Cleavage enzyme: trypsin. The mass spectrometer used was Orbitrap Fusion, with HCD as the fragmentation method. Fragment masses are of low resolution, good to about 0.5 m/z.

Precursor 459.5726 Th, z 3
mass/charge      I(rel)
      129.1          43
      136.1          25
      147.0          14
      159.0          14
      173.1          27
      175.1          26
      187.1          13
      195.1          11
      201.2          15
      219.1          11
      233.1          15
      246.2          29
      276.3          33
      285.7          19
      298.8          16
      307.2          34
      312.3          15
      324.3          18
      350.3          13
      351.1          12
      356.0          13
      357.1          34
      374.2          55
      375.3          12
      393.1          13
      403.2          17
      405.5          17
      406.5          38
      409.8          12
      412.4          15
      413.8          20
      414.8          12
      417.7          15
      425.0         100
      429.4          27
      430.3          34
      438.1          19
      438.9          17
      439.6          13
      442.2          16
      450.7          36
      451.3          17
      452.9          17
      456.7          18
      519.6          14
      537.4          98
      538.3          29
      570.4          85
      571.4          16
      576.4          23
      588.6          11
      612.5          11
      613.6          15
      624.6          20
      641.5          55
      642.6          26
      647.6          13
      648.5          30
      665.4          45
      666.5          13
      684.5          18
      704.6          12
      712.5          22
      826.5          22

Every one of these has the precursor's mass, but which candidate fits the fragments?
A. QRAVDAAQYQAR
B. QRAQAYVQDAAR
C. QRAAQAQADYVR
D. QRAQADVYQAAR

Candidate A: QRAVDAAQYQAR. Matches among the b and y ions: 13 for A, 6 for B, 7 for C and 6 for D.

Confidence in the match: almost certain, 99%
Peak identities: 136.1 = imm Y | 175.1 = y1 | 246.2 = y2 | 285.7 = b5++ | 357.1 = b7++ | 374.2 = y3 | 375.3 = y3 isotope | 537.4 = y4 | 538.3 = y4 isotope | 570.4 = b5 | 571.4 = b5 isotope | 641.5 = b6 | 642.6 = b6 isotope | 665.4 = y5 | 666.5 = y5 isotope